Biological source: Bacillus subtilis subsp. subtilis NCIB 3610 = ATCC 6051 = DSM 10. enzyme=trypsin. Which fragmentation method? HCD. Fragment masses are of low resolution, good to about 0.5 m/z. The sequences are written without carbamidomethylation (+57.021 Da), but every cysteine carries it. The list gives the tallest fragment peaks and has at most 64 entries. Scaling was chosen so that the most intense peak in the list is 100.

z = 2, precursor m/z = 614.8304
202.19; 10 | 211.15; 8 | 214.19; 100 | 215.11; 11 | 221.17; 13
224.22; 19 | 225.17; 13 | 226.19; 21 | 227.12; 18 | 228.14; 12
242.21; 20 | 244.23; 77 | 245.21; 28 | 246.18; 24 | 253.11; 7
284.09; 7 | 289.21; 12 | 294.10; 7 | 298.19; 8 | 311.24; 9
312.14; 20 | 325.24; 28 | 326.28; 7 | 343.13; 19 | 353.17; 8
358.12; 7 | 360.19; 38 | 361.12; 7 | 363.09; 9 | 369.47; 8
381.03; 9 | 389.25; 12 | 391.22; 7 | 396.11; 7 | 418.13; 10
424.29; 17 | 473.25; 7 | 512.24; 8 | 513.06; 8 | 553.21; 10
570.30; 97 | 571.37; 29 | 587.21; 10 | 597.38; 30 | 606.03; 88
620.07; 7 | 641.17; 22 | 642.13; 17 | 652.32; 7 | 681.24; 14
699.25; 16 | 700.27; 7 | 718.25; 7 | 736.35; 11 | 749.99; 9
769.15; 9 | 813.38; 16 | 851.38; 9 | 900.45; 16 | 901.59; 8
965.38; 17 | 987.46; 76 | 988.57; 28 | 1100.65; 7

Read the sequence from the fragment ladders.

The precursor appears at m/z 614.8304 with charge 2+; its neutral mass is 1227.646 Da.

From the C-terminus, the y series, with water plus one proton (19.018) as its origin:
y2 246.18: +227.16 = possibly A + R, or K/Q + V, or L/I + N (order not shown)
y3 360.19: +114.01 = N
y4 473.25: +113.06 = L/I
y5 570.30: +97.05 = P
y6 699.25: +128.95 = E
y7 813.38: +114.13 = N
y8 900.45: +87.07 = S
y9 987.46: +87.01 = S
y10 1100.65: +113.19 = L/I
From the end of the y ladder to the whole peptide (MH+): 128.00 = K/Q

These steps get as far as (K/Q)LSSNEPLN[gap 227.16], leaving the gaps open. L stands for leucine or isoleucine, which have the same mass.

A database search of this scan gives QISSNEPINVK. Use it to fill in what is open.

227.16: VK, 227.163 by calculation
Its calculated mass is 1227.646 Da, and the precursor gives 1227.646.

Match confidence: 99%
Peak labels: 214.19 -> a2, 242.21 -> b2, 246.18 -> y2, 312.14 -> b3-17, 343.13 -> y3-17, 360.19 -> y3, 361.12 -> y3+i, 473.25 -> y4, 512.24 -> b5-18, 570.30 -> y5, 571.37 -> y5+i, 606.03 -> parent-18^2, 641.17 -> b6-18, 699.25 -> y6, 700.27 -> y6+i, 813.38 -> y7, 851.38 -> b8-18, 900.45 -> y8, 901.59 -> y8+i, 965.38 -> b9-18, 987.46 -> y9, 988.57 -> y9+i, 1100.65 -> y10